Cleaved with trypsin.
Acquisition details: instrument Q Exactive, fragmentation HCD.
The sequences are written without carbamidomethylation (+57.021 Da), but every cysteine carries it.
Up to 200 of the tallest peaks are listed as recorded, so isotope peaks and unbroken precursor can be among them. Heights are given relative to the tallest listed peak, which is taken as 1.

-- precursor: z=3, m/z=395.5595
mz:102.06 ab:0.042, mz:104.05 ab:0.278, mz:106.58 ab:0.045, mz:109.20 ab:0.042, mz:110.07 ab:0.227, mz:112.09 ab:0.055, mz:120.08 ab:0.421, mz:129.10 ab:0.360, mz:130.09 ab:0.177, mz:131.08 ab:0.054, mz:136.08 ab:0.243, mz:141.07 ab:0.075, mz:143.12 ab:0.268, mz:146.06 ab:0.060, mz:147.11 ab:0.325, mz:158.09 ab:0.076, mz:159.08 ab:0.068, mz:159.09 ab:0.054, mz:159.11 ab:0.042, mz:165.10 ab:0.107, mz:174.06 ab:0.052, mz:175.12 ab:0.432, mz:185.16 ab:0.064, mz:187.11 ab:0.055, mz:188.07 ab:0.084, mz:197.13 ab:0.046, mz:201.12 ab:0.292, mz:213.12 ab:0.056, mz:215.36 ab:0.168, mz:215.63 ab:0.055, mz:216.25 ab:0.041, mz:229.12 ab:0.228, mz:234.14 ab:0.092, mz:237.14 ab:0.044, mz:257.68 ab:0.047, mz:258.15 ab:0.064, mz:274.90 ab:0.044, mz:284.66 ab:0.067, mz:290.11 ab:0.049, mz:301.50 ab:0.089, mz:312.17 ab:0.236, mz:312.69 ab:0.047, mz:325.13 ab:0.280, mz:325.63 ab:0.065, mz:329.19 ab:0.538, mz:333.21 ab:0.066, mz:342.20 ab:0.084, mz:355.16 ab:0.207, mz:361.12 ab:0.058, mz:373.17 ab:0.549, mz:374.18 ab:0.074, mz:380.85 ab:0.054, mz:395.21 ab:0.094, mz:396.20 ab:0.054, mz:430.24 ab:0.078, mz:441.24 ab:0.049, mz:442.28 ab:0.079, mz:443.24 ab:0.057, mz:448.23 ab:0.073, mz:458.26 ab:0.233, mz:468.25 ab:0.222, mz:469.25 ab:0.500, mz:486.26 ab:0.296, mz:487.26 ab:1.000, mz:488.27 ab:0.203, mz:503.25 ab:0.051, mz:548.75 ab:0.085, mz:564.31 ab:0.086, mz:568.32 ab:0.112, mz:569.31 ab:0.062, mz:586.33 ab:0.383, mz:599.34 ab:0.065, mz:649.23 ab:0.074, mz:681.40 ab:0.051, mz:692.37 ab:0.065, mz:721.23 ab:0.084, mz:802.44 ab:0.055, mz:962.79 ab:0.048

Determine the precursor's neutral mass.
By the relation M = (m/z − 1.00728) × 3, M is 1183.657 Da.

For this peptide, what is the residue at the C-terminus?
R, arginine.

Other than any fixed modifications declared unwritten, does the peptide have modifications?
Modifications to report: none.

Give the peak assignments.
175.12 (y1 +R), 329.19 (y3 +PG), 165.10 (y3^2), 430.24 (y4 +T), 215.63 (y4^2), 487.26 (y5 +G), 586.33 (y6 +V), 258.15 (b3 +SGI), 373.17 (b4 +D), 486.26 (b5 +I), 599.34 (b6 +L), 158.09 (y1-17), 312.17 (y3-17), 469.25 (y5-18), 568.32 (y6-18), 569.31 (y6-17), 284.66 (y6-18^2), 681.40 (y7-18), 355.16 (b4-18), 468.25 (b5-18), 458.26 (a5), 131.08 (int. GT-28), 141.07 (int. GT-18), 159.08 (int. GT), 201.12 (int. ID-28), 229.12 (int. ID), 342.20 (int. IDI), 112.09 (R-17 immonium), 374.18 (b4 isotope), 488.27 (y5 isotope)

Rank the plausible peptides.
- SGIDILVGTPGR: near certain

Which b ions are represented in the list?
b3, b4, b5 and b6.

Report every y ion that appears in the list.
y1, y3, y4, y5 and y6.

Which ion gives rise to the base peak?
You are looking at y5 at m/z 487.26, which corresponds to the last 5 residues (GTPGR), charge 1+.